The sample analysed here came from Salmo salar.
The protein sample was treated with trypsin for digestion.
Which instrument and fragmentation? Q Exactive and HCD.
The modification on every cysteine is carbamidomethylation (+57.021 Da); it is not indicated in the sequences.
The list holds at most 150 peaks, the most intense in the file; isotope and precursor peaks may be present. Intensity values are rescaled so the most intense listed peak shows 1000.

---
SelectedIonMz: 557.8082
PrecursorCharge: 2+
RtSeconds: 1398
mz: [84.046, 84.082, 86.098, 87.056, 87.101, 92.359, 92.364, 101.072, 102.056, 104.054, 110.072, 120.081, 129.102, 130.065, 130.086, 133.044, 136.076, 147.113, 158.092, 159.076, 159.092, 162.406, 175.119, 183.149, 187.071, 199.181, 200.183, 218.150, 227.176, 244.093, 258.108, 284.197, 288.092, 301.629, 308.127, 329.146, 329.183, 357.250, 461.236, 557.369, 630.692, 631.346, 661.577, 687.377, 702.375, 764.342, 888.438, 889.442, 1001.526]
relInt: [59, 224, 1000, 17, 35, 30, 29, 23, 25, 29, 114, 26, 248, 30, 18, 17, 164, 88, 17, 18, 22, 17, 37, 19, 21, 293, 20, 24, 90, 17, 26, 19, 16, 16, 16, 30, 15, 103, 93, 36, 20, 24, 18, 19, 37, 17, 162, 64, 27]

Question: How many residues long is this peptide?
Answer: The peptide is 11 residues long.

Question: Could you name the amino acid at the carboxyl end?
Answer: K, that is, lysine.

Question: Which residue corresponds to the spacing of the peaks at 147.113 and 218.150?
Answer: The difference is 71.037, which corresponds to alanine (A), residue mass 71.037.

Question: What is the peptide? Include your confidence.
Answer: ILGEAAVNEAK
Conf.: almost certain, 99%
Alternatives: none found

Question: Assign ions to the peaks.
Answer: 86.098: imm(L/I), 199.181: a2, 129.102: y1-H2O, 84.082: imm(K-NH3), 888.438: y9, 461.236: y4, 227.176: b2, 147.113: y1, 889.442: y9 13C, 84.046: imm(E-H2O), 702.375: y7, 87.101: imm(L/I) 13C, 329.146: int(GEAA), 1001.526: y10, 258.108: int(GEA), 102.056: imm(E), 218.150: y2, 631.346: y6, 187.071: int(GE), 200.183: a2 13C, 284.197: b3, 159.076: int(GE-CO), 130.086: y1-NH3, 244.093: int(NE), 87.056: imm(N), 329.183: y3-H2O

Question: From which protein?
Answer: Major vault protein (LOC100380384, A0ABM3DSQ7), residues 755 to 765; the same sequence is also encoded elsewhere (other genes: 1).

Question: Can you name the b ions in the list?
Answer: b2 and b3.

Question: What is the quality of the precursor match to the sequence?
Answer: Referenced to the computed m/z of 557.8088, the error is -1.0 ppm.